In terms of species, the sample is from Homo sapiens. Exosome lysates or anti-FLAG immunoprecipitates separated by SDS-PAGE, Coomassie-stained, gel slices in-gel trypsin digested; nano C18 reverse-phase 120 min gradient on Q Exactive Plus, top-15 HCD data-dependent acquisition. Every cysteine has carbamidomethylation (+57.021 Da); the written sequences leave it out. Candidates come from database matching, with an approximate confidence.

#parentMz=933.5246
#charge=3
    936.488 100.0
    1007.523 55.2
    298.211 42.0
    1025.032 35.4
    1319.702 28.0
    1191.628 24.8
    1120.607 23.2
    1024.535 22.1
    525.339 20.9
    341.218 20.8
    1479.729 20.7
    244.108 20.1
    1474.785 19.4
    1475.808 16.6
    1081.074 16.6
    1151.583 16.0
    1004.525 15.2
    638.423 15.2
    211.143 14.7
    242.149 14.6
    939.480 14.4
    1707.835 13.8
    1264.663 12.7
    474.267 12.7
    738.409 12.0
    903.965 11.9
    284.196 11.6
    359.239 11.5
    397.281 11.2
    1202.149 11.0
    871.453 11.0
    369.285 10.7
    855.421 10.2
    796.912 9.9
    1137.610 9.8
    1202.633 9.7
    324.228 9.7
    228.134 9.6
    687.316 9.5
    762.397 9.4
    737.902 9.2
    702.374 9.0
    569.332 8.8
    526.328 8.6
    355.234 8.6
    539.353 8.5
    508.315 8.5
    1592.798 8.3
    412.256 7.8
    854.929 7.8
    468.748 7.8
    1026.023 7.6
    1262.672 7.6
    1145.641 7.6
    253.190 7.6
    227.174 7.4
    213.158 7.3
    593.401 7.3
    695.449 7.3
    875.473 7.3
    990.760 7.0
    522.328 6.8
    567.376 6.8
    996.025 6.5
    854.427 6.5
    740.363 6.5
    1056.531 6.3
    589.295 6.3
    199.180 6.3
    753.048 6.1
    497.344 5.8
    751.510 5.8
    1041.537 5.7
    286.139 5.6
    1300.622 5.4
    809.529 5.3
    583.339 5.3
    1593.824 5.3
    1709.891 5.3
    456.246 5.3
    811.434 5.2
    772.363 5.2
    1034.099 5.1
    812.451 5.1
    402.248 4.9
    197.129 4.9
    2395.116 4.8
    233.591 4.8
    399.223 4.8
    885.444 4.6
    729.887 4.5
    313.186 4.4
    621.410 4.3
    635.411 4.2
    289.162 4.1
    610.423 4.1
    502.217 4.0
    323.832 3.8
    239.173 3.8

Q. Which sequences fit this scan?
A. LALVQLLGLAVDLCGAALAPHLDDALR
Assignment confidence: 99%

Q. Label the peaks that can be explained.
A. 199.18 -> internal LL-CO, 213.16 -> internal LV, 227.17 -> internal LL, 228.13 -> internal VQ, 242.15 -> internal QL, 284.20 -> internal ALV, 286.14 -> y5-H2O^2, 298.21 -> b3, 313.19 -> internal GAAL, 341.22 -> internal LVQ, 355.23 -> internal QLL, 359.24 -> y3, 369.29 -> a4, 397.28 -> b4, 399.22 -> internal LAVD, 412.26 -> internal ALVQ, 468.75 -> y8^2, 474.27 -> y4, 497.34 -> a5, 508.32 -> b5-NH3, 525.34 -> b5, 589.30 -> y5, 610.42 -> a6, 638.42 -> b6, 702.37 -> y6, 740.36 -> y14^2, 751.51 -> b7, 796.91 -> y15^2, 854.43 -> y16^2, 854.93 -> y16^2 M+1, 855.42 -> y16^2 M+2, 903.97 -> y17^2, 936.49 -> y8, 939.48 -> y18^2, 996.03 -> y19^2, 1007.52 -> y9, 1024.54 -> y20^2, 1025.03 -> y20^2 M+1, 1081.07 -> y21^2, 1120.61 -> y10, 1137.61 -> y22^2, 1191.63 -> y11, 1262.67 -> y12, 1319.70 -> y13, 1479.73 -> y14, 1592.80 -> y15, 1593.82 -> y15 M+1, 1707.84 -> y16

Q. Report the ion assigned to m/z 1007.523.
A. Assignment for m/z 1007.523: y9, i.e. the last 9 residues (APHLDDALR), charge 1+.

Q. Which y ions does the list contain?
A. y3, y4, y5, y6, y8, y9, y10, y11, y12, y13, y14, y15, y16, y17, y18, y19, y20, y21 and y22.